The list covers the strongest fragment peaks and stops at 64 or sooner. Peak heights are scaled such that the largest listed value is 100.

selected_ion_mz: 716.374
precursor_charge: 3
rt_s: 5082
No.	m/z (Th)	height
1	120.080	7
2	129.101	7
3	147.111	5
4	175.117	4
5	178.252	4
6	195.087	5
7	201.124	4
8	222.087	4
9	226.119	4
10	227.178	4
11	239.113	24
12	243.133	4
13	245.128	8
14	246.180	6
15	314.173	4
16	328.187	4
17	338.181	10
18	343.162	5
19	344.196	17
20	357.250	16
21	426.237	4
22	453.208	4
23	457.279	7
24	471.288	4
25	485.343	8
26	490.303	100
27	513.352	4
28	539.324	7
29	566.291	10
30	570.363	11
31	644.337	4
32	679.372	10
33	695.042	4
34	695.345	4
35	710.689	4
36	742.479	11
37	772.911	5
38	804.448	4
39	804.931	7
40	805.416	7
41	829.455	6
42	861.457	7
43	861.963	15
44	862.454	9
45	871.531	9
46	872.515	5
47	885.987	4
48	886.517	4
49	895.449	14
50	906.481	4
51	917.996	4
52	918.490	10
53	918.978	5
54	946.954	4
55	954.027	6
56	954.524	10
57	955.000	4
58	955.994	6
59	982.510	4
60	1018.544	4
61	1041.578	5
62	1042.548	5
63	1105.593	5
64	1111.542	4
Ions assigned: 239.113: b2, 357.250: y3, 895.449: b8, 742.479: y7, 566.291: b5, 679.372: b6, 338.181: b3, 485.343: y4, 120.080: immonium F, 129.101: y1-H2O, 1105.593: y10, 147.111: y1, 955.000: y17++, 1111.542: b10-H2O, 453.208: b4, 328.187: internal-VDI, 695.042: parent-CH4SO+++, 710.689: parent-NH3+++
Match: THVDILTDFSM(ox)EGTVKPLK [99%]
Modifications: oxidation on M11
Elemental formula: C95H155N23O31S
Explained intensity: 29%
Backbone bonds with an ion: 11 of 18
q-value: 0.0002
Residues the ladder does not order: T1-H2, T7-D8, S10-E12, G13-V15, P17-L18

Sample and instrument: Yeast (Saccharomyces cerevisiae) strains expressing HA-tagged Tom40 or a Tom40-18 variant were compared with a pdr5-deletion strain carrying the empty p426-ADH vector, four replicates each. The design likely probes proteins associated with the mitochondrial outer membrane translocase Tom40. Sample conditions: organism: Saccharomyces cerevisiae. Proteins were cut into peptides with trypsin. MS/MS fragmentation: HCD.